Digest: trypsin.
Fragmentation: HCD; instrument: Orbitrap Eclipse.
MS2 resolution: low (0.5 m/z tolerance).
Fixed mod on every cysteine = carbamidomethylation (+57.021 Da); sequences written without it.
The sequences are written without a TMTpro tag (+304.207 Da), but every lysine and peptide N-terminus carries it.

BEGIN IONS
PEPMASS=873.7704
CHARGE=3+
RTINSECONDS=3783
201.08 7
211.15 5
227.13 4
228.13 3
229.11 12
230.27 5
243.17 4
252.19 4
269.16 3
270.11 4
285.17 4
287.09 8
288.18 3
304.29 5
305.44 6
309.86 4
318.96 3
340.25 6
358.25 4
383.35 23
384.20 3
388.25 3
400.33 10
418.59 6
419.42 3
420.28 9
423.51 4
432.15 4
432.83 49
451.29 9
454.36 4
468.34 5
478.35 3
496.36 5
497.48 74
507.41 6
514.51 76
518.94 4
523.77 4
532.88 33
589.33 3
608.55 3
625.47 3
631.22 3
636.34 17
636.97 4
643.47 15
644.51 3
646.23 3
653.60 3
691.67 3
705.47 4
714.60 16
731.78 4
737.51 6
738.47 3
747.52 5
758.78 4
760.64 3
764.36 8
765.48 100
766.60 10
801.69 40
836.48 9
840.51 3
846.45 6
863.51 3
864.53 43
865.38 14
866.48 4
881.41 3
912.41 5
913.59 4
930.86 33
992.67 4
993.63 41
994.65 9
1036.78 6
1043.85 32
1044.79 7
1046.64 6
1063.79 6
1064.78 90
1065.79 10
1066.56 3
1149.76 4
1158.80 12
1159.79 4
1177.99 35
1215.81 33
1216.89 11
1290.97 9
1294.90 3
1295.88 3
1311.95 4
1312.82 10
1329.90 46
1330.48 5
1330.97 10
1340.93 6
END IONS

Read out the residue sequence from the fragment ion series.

Neutral mass 2618.289 Da (precursor m/z 873.7704, 3+).

y ions: C-terminus first, starting mass water plus a proton (19.018):
y2 304.29: +285.27 = a gap that may be E + R, or V + W (this step gives no order)
y4 514.51: +210.22 = a gap that may be L/I + P (this step gives no order)
y5 643.47: +128.96 = E
y6 714.60: +71.13 = A
y7 801.69: +87.09 = S
y8 930.86: +129.17 = E
y9 1043.85: +112.99 = L/I
y11 1215.81: +171.96 = a gap that may be A + T, or D + G (this step gives no order)
y12 1329.90: +114.09 = N
The gap from the last y ion to the whole peptide (MH+) is 1289.40, which corresponds to an unread stretch

b ions read from the N-terminal end; the starting point is a proton (1.007):
b1 420.28: +419.27 = D with the terminal +304.21
b2 507.41: +87.13 = S
b3 636.34: +128.93 = E
b4 765.48: +129.14 = E
b5 864.53: +99.05 = V
b6 993.63: +129.10 = E
b7 1064.78: +71.15 = A
b8 1177.99: +113.21 = L/I
b9 1290.97: +112.98 = L/I

Reading, N- to C-terminus: DSEEVEALLN(171.96 Da)LESAE(210.22 Da)(285.27 Da) (unresolved stretches are given as masses). Each L may be isoleucine.

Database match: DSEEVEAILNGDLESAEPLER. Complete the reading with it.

171.96 = GD (calculated 172.048)
210.22 = PL (calculated 210.137)
285.27 = ER (calculated 285.144)
The whole peptide comes to 2618.288 Da, against 2618.289 measured.

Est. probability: 0.99
Peak assignments: y2 304.29, b4²⁺ 383.35, y3-NH3 400.33, b1 420.28, b6²⁺ or y4-NH3 497.48, b2 507.41, y4 514.51, b3 636.34, y5 643.47, y5 iso1 644.51, y6 714.60, b4-H2O 747.52, b4 765.48, b4 iso1 766.60, y7 801.69, b5 864.53, b5 iso1 865.38, y8 930.86, y18²⁺ 992.67, b6 993.63, b6 iso1 994.65, y9 1043.85, b7 1064.78, b7 iso1 1065.79, y10 or b19²⁺ 1158.80, b8 1177.99, y11 1215.81, y11 iso1 1216.89, b9 1290.97, y12-NH3 1312.82, y12 1329.90